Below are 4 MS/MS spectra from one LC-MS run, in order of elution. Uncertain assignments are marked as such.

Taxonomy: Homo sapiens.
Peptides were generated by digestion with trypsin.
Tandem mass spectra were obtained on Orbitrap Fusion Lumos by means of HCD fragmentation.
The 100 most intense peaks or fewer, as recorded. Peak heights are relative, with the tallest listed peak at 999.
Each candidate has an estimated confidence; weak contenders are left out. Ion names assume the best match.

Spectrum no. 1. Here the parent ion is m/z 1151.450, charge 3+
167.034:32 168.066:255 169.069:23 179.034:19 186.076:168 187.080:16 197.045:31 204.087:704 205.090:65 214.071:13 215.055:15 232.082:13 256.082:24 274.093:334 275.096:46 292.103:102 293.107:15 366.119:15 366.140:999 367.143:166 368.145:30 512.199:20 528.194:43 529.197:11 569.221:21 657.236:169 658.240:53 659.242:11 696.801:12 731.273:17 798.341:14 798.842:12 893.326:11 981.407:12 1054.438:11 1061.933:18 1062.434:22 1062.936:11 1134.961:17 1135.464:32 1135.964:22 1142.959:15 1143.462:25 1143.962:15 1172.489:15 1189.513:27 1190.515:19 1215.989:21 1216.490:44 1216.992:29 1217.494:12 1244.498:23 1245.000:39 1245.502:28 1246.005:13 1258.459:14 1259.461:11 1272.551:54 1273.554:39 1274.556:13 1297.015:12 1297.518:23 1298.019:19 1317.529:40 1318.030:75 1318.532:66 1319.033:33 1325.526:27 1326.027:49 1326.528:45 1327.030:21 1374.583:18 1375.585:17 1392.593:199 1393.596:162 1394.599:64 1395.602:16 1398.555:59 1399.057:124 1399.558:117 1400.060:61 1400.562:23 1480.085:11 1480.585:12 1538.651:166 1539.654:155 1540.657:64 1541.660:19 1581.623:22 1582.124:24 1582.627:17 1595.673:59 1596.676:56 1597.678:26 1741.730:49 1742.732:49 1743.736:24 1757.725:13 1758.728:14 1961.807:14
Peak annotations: none made
First choice: unassigned

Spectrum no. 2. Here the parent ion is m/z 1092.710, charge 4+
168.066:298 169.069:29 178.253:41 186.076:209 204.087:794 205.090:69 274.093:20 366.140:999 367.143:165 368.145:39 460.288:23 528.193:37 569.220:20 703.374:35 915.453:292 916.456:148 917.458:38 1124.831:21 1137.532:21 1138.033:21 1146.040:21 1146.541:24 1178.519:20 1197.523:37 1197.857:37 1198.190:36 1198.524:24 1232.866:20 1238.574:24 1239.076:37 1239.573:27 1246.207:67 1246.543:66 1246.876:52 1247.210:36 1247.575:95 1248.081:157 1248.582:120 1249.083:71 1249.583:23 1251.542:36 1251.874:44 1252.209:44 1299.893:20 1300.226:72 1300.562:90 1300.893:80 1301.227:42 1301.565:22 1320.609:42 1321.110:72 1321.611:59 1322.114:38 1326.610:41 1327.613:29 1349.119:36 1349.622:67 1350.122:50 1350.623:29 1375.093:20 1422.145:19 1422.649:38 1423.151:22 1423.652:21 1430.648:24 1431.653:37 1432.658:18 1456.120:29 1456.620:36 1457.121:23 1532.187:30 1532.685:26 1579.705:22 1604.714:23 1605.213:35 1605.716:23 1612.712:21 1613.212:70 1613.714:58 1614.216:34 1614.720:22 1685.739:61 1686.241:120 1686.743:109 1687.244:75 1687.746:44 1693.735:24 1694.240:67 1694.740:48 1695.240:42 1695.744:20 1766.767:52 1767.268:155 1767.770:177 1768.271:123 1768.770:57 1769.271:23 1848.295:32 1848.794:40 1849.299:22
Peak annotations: none made
First choice: no peptide assigned

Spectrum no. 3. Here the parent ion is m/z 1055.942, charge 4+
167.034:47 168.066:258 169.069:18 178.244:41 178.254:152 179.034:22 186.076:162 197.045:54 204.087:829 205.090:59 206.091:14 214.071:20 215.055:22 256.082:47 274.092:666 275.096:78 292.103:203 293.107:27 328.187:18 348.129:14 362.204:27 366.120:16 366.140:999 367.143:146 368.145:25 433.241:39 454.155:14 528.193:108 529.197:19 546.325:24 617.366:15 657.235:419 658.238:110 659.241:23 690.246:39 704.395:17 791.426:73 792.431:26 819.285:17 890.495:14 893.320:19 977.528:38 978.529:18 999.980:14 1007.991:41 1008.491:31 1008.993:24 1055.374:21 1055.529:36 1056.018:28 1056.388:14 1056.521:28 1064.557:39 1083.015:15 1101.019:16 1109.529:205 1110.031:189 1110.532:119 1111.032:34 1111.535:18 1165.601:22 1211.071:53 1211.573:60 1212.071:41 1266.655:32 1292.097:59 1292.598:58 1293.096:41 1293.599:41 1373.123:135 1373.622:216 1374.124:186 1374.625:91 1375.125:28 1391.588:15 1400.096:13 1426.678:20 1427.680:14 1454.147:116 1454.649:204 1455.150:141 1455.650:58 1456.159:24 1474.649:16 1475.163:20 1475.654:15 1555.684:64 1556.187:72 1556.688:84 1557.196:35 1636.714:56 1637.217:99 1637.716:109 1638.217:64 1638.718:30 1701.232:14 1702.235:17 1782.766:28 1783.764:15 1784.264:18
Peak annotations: 168.07 HexNAc-2H2O oxonium; 169.07 HexNAc-2H2O oxonium isotope; 186.08 HexNAc-H2O oxonium; 204.09 HexNAc oxonium; 205.09 HexNAc oxonium isotope; 206.09 HexNAc oxonium 2nd isotope; 274.09 NeuAc-H2O oxonium; 275.10 NeuAc-H2O oxonium isotope; 292.10 NeuAc oxonium; 293.11 NeuAc oxonium isotope; 328.19 b3; 362.20 y3; 366.14 HexHexNAc oxonium; 367.14 HexHexNAc oxonium isotope; 368.15 HexHexNAc oxonium 2nd isotope; 433.24 y4; 528.19 Hex2HexNAc oxonium; 529.20 Hex2HexNAc oxonium isotope; 546.33 y5; 617.37 y6; 657.24 HexHexNAcNeuAc oxonium; 658.24 HexHexNAcNeuAc oxonium isotope; 659.24 HexHexNAcNeuAc oxonium 2nd isotope; 704.40 y7; 791.43 y8; 792.43 y8 isotope; 890.50 y9; 977.53 y10; 978.53 y10 isotope; 1007.99 Y0^2; 1008.49 Y0^2 isotope; 1008.99 Y0^2 2nd isotope; 1064.56 y11; 1109.53 Y1^2; 1110.03 Y1^2 isotope; 1110.53 Y1^2 2nd isotope; 1111.03 Y1^2 3rd isotope; 1165.60 y12; 1211.07 Y2^2; 1211.57 Y2^2 isotope; 1212.07 Y2^2 2nd isotope; 1266.66 y13; 1292.10 Y3^2; 1292.60 Y3^2 isotope; 1293.10 Y3^2 2nd isotope; 1293.60 Y3^2 3rd isotope; 1373.12 Y4^2; 1373.62 Y4^2 isotope; 1374.12 Y4^2 2nd isotope; 1374.63 Y4^2 3rd isotope; 1426.68 y14; 1427.68 y14 isotope; 1454.15 Y5^2; 1454.65 Y5^2 isotope; 1455.15 Y5^2 2nd isotope; 1455.65 Y5^2 3rd isotope
First choice: VIDFN[+2204.7724]C[+57.0215]TTSSVSSALANTK at M+1 - probable, 90%
Elemental formula: C168H275N29O93S | Matched intensity: 81% | Taxon: Homo sapiens

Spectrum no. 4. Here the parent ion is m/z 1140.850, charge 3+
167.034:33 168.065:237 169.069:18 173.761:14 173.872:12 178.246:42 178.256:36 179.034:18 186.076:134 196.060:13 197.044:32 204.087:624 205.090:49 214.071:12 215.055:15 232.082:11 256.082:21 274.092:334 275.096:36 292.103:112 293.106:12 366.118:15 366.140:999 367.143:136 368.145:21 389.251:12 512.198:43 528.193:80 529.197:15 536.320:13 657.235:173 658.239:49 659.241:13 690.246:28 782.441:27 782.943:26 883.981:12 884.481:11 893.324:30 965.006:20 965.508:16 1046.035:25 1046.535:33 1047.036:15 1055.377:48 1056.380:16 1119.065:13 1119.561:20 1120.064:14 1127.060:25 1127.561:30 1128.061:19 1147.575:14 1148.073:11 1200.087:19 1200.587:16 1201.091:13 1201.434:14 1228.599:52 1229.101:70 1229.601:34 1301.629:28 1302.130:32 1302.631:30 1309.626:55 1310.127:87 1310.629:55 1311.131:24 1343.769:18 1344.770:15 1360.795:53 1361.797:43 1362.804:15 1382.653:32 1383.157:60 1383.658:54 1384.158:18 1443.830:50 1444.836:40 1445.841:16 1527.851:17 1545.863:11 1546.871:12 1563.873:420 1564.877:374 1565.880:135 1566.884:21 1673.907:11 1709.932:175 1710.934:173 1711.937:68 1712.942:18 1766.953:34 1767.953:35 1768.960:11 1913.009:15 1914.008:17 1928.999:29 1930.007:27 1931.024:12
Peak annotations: none made
First choice: no reliable match